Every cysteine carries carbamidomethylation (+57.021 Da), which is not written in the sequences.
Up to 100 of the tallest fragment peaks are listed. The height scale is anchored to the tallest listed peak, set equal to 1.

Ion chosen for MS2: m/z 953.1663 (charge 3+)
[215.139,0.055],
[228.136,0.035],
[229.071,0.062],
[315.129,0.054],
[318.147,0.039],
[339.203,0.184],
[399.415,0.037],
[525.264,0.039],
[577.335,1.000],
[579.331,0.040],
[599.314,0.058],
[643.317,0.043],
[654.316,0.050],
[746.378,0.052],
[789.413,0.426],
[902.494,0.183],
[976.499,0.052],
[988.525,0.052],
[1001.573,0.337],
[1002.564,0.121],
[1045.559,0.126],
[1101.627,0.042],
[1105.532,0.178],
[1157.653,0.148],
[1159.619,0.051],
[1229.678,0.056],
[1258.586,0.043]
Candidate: DKNVAAFMVEPIQGEAGVVLPDPGYLK (prob. 90%)
PTMs: none; Precursor mass error: +1.4 ppm; Matched intensity: 79%; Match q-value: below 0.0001; Precursor neutral mass: 2856.477 Da; Residues whose order the peaks leave open: D1-A6, M8-V9, P11-A16, G17-V18, P21-D22, P23-K27
Assignments: 228.136 internal AGV | 315.129 internal QGE | 318.147 internal PGY | 339.203 internal PIQ | 525.264 internal PIQGE | 577.335 y(5) | 579.331 y(11)++ | 599.314 b(6) | 746.378 b(7) | 789.413 y(7) | 902.494 y(8) | 976.499 b(9) | 1001.573 y(9) | 1105.532 b(10) | 1157.653 y(11)

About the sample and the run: The sample material stems from Caenorhabditis elegans. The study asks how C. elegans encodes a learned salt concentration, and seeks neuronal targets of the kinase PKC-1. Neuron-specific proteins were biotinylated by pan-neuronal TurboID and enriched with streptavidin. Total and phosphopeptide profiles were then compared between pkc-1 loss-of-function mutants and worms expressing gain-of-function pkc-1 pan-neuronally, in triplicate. Protein cleavage by trypsin. The peptide ions were fragmented by HCD; the mass spectrometer was Q Exactive HF.